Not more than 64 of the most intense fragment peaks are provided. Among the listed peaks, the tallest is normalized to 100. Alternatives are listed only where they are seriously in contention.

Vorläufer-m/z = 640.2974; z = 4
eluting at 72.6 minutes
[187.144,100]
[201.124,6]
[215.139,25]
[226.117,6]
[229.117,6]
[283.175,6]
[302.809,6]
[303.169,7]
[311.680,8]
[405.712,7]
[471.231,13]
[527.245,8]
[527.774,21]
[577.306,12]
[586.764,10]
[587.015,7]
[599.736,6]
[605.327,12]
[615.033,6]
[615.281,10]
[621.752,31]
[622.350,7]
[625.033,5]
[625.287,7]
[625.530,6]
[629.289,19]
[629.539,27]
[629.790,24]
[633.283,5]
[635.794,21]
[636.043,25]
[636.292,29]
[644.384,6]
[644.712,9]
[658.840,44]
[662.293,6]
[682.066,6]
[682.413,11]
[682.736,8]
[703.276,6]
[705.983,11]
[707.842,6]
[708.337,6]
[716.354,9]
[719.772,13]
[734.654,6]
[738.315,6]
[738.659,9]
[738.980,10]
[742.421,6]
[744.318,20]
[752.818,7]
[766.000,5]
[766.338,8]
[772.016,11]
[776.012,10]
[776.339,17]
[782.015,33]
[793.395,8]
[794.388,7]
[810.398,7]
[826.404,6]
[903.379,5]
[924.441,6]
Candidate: no reliable match
Observed mass: 2557.160 Da

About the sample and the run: Derived from Mus musculus. Recorded for this sample: strain: NRAS-mutated mouse melanoma cells; material: cultured melanoma cells; medium: HAM F-12 with 10% fetal bovine serum; extract: anti-ARAF immunoprecipitation, on-bead tryptic digest. Proteins were cut into peptides with trypsin. Instrument = Q Exactive HF-X; fragmentation = HCD.